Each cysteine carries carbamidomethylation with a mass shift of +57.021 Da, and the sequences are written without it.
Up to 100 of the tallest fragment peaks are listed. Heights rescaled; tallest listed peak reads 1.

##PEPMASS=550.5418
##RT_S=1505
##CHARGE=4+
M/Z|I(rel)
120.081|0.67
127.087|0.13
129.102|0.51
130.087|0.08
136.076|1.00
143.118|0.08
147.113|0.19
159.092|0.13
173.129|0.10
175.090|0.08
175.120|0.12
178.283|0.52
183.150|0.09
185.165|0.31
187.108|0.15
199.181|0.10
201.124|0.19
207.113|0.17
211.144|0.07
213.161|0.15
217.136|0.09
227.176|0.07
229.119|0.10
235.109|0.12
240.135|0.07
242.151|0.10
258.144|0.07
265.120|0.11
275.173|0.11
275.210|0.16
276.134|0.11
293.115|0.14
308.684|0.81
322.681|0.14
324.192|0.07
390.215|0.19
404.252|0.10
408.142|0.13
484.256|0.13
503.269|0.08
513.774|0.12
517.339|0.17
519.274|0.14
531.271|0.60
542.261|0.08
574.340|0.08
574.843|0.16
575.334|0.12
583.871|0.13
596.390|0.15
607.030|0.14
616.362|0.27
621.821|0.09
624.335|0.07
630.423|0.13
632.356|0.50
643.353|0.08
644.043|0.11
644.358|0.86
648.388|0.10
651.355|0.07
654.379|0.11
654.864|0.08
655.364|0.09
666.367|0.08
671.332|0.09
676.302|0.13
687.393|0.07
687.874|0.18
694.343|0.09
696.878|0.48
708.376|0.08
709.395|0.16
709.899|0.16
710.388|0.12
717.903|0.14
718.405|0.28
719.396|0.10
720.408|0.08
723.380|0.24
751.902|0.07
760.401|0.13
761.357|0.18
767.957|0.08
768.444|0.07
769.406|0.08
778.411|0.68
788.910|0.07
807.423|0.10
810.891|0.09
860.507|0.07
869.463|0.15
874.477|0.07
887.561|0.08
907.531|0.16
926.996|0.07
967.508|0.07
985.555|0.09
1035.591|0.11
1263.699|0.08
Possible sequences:
#1 YRGPGIYEDLQNYILEKK [firm]
Modifications: none; Elemental formula: C101H155N25O30; Calculated mass: 2198.1372 Da; Precursor error: +0.4 ppm; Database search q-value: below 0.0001; Source protein: Thioredoxin-related transmembrane protein 4 (Tmx4, Q8C0L0); Taxon: Mus musculus; Measured neutral mass: 2198.138 Da
Annotation: 129.102: y1-H2O+ | 130.087: y1-NH3+ | 136.076: imm Y | 147.113: y1+ | 275.210: y2+ | 322.681: b6++ | 404.252: y3+ | 408.142: internal YED | 517.339: y4+ | 519.274: y12+++ | 531.271: b5+ | 574.843: y9++ | 616.362: a6+ | 630.423: y5+ | 632.356: y10++ | 644.358: b6+ | 687.874: y11-H2O++ | 696.878: y11++ | 769.406: y12-H2O++ | 778.411: y12++ | 807.423: b7+ | 907.531: y7+ | 1035.591: y8+ | 1263.699: y10+

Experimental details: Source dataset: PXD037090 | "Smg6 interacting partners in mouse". The sample is from Mus musculus. The sample: material: chromatoid body from testis; genotype: control (Smg6 floxed, Ngn3-Cre negative); extract: DDX4 immunoprecipitation (chromatoid body isolation). Proteolysis was carried out with trypsin. The instrument was LTQ Orbitrap Elite, and the fragmentation method was HCD.